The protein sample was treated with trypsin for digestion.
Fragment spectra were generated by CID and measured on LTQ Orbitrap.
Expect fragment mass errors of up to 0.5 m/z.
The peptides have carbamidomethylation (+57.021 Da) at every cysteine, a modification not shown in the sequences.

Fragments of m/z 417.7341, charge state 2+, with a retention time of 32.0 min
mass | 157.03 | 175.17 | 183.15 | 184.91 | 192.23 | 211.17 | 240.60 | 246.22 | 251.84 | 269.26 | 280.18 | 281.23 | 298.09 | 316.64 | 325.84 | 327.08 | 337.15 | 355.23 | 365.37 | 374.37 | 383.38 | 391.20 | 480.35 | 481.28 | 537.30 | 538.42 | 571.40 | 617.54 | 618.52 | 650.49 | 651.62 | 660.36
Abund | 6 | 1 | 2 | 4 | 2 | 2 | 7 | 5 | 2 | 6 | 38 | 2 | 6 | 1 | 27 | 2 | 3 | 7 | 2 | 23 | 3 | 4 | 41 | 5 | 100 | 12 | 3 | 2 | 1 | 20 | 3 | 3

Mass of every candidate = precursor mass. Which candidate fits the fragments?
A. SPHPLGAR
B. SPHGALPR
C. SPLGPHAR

The answer is C, SPLGPHAR. The counts of b and y ions that match are 7 for A, 6 for B and 14 for C.

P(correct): 99%
Ions assigned: y1 = 175.17, y2 = 246.22, y5++ = 269.26, b3-H2O = 280.18, b3 = 298.09, y6++ = 325.84, b4-H2O = 337.15, b4 = 355.23, y7++ = 374.37, y3 = 383.38, y4 = 480.35, y4 13C = 481.28, y5 = 537.30, y5 13C = 538.42, b6-H2O = 571.40, y6 = 650.49, y6 13C = 651.62, b7 = 660.36